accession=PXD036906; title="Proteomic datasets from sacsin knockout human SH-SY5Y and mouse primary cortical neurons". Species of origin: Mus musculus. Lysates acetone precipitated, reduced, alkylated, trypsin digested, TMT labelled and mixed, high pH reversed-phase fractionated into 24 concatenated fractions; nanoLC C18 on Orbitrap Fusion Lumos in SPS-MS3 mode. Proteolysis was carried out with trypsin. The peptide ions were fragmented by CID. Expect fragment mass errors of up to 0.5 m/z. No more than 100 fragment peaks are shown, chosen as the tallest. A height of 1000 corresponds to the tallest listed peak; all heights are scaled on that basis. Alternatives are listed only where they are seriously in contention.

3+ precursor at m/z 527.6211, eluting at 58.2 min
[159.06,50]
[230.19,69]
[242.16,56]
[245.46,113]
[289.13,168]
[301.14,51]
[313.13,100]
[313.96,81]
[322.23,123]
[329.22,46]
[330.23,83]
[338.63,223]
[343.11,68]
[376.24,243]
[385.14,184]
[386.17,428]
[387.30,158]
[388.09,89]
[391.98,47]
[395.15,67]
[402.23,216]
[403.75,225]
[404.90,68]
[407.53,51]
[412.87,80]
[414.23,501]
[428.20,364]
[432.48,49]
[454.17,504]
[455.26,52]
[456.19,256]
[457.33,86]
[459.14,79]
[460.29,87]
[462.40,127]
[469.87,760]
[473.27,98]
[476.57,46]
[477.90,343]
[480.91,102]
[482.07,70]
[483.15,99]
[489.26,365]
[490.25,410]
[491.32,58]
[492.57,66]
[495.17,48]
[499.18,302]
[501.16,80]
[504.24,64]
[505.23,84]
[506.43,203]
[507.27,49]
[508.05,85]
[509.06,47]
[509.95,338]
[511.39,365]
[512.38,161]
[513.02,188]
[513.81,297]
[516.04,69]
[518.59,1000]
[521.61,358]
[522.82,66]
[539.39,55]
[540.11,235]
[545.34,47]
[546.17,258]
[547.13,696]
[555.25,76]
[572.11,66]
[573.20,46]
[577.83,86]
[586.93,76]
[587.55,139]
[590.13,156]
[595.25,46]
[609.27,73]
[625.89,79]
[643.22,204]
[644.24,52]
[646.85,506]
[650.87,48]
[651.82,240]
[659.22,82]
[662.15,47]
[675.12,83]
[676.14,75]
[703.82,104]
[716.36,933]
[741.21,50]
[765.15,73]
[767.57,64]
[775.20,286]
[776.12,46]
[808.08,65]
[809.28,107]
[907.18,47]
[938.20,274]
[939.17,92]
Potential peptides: {"[+229.1629]-TSEDLYLQLNR": "near certain"}
PTMs: a TMT 6/10/11-plex tag on the N-terminus; Elemental formula: C66[13C]4H114N17[15N]O23; Calculated mass: 1579.8409 Da; Mass error: +0.4 ppm; Matched intensity: 27%; Backbone bonds with an ion: 8 of 10; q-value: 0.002; Protein match: Motile sperm domain-containing protein 2 (Mospd2, Q9CWP6); Residues: 466-476; Measured neutral mass: 1579.841 Da
Fragment ions: 469.87 b6²⁺ | 547.13 b3 | 646.85 b9²⁺ | 521.61 prec-H2O³⁺ | 775.20 b5 | 938.20 b6 | 403.75 y6²⁺ | 402.23 y3 | 643.22 y5 | 385.14 y3-NH3 | 289.13 y2 | 590.13 b8²⁺ | 322.23 y5²⁺ | 703.82 b10²⁺ | 939.17 b6 isotope | 460.29 y7²⁺ | 625.89 y10²⁺ | 662.15 b4 | 776.12 b5 isotope